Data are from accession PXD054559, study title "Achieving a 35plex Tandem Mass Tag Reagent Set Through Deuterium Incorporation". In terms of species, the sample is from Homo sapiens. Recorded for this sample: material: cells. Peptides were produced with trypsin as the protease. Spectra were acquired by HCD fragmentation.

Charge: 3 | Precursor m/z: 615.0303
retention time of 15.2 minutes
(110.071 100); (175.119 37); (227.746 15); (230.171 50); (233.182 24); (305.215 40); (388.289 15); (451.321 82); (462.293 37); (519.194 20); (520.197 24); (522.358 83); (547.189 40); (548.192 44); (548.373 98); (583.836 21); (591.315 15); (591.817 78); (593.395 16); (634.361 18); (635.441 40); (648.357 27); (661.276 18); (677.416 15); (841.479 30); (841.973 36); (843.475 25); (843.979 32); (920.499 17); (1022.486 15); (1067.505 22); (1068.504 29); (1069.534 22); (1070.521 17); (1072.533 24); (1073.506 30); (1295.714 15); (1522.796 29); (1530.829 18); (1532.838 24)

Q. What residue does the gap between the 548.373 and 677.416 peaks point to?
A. That is a gap of 129.043, so it matches glutamate (E) (residue mass 129.043).

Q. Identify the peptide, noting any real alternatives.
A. (+304.21)-K(+304.21)ADNEEPK(+304.21) (secure, 99%)

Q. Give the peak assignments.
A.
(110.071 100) [none]; (175.119 37) [none]; (227.746 15) [none]; (230.171 50) [none]; (233.182 24) [none]; (305.215 40) [cleaved tag]; (388.289 15) [none]; (451.321 82) [y(1)+]; (462.293 37) [b(3)++]; (519.194 20) [none]; (520.197 24) [none]; (522.358 83) [none]; (547.189 40) [none]; (548.192 44) [none]; (548.373 98) [y(2)+]; (583.836 21) [b(5)++]; (591.315 15) [none]; (591.817 78) [none]; (593.395 16) [none]; (634.361 18) [none]; (635.441 40) [none]; (648.357 27) [b(6)++]; (661.276 18) [none]; (677.416 15) [y(3)+]; (841.479 30) [none]; (841.973 36) [none]; (843.475 25) [none]; (843.979 32) [none]; (920.499 17) [y(5)+]; (1022.486 15) [none]; (1067.505 22) [none]; (1068.504 29) [none]; (1069.534 22) [none]; (1070.521 17) [none]; (1072.533 24) [none]; (1073.506 30) [none]; (1295.714 15) [b(6)+]; (1522.796 29) [none]; (1530.829 18) [none]; (1532.838 24) [none]

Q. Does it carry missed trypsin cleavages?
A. Missed after K1; count 1.

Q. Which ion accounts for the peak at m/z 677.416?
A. The peak at m/z 677.416 is assigned to y(3)+, which represents the last 3 residues (EPK), charge 1+.

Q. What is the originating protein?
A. Nuclear pore complex protein Nup153 (NUP153, P49790), residues 1121 to 1128.